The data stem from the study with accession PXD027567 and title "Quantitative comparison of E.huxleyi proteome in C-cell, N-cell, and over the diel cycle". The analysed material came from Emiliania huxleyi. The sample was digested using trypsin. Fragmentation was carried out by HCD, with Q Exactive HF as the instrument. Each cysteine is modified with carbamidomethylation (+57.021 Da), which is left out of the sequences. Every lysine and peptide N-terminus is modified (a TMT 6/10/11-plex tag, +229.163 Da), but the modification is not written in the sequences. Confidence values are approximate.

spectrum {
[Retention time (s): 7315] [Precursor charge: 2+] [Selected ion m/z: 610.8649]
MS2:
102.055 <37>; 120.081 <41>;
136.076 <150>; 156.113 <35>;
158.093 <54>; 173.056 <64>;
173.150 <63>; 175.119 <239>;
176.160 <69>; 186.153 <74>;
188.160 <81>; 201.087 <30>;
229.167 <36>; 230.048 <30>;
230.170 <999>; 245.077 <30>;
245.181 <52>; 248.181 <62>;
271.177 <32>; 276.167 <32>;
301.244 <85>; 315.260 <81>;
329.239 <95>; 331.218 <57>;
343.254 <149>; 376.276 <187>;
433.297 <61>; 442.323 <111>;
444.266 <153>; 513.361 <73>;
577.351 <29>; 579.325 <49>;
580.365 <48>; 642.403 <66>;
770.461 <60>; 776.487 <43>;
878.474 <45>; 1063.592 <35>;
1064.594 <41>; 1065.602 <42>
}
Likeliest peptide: LVAEQYLR
Estimated probability: 99%
Modifications: only the fixed ones; Cleavages seen: 6 of 7; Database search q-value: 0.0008
Peak annotations: 230.170 -> cleaved tag, 175.119 -> y1, 136.076 -> Imm-Y, 343.254 -> b1, 442.323 -> b2, 315.260 -> a1, 513.361 -> b3, 642.403 -> b4, 770.461 -> b5, 158.093 -> y1-NH3, 579.325 -> y4, 878.474 -> y7, 102.055 -> Imm-E, 271.177 -> y2-NH3